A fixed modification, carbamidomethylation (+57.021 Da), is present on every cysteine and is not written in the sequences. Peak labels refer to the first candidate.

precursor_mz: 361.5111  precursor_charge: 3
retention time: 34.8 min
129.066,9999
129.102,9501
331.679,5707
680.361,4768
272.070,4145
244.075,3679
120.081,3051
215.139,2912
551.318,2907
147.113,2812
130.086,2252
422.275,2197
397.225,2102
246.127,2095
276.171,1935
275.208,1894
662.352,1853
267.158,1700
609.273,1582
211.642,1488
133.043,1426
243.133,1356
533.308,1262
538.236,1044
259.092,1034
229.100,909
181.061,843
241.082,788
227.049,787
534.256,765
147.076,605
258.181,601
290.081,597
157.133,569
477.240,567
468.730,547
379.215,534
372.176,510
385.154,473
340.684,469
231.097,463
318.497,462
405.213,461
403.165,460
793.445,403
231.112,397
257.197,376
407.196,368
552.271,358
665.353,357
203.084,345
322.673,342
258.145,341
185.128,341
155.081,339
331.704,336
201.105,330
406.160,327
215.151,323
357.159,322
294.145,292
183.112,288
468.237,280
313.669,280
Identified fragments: 147.113: y1 +K; 275.208: y2 +K; 422.275: y3 +F; 211.642: y3²⁺; 551.318: y4 +E; 680.361: y5 +E; 340.684: y5²⁺; 793.445: y6 +L; 397.225: y6²⁺; 477.240: y7²⁺ +C; 318.497: y7³⁺; 290.081: b2 +EC; 403.165: b3 +L; 129.102: y1-H2O; 130.086: y1-NH3; 257.197: y2-H2O; 258.181: y2-NH3; 533.308: y4-H2O; 267.158: y4-H2O²⁺; 662.352: y5-H2O; 331.679: y5-H2O²⁺; 468.237: y7-H2O²⁺; 468.730: y7-NH3²⁺; 272.070: b2-H2O; 385.154: b3-H2O; 215.139: internal LE-CO; 231.097: internal EE-CO; 241.082: internal EE-H2O; 243.133: internal LE; 259.092: internal EE; 276.171: internal FK; 372.176: internal LEE; 405.213: internal EFK; 406.160: internal EEF; 534.256: internal EEFK; 120.081: immonium F; 133.043: immonium C(cam)
What it could be:
1. ECLEEFKK (confidence 99%)
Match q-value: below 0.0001
Precursor neutral mass: 1081.511 Da
Stretches of unproven order: none

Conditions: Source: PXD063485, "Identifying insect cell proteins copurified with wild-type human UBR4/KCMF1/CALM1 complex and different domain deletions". The sample is from Trichoplusia ni. Proteolysis: trypsin. Fragmentation: HCD; instrument: Orbitrap Exploris 480.